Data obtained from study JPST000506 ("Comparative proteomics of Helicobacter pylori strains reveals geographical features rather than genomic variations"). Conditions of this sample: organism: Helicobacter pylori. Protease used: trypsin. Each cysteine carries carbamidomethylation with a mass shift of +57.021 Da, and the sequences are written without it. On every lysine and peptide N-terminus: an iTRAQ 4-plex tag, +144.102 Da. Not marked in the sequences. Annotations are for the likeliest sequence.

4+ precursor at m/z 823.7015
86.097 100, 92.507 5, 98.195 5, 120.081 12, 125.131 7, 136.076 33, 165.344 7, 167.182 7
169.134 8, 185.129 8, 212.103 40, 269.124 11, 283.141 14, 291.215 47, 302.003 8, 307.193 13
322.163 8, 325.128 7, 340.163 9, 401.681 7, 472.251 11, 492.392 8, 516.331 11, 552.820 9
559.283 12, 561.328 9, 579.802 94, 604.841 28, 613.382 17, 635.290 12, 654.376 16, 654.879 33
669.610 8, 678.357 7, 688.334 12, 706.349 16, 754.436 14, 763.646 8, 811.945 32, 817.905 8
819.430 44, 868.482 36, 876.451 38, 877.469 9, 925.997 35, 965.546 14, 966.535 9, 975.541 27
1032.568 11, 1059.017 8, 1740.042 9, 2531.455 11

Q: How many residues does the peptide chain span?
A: 30 residues in total.

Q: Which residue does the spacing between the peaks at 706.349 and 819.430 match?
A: Between the peaks lies a gap of 113.081, matching leucine or isoleucine (L/I), for which the residue mass is 113.084.

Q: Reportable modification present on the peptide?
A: The answer is no.

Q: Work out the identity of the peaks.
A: 291.215 y1 +K; 516.331 y4 +PGA; 613.382 y5 +P; 307.193 y5^2; 965.546 y9; 561.328 y10^2 +R; 604.841 y11^2 +S; 654.376 y12^2 +V; 754.436 y14^2 +SL; 811.945 y15^2 +D; 868.482 y16^2 +L; 925.997 y17^2 +D; 975.541 y18^2 +V; 472.251 b3 +TPE; 559.283 b4 +S; 706.349 b5 +F; 819.430 b6 +L; 876.451 b7 +G; 552.820 y10-17^2; 966.535 y18-18^2; 688.334 b5-18; 678.357 a5; 185.129 int(AL); 212.103 int(PN); 269.124 int(GPN); 283.141 int(PNA); 86.097 immonium L/I; 120.081 immonium F

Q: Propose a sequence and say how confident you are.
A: TPESFLGPNAALVDLDSLVSRPGPTPPGAK, firm, 99%

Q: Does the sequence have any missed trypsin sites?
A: It has none.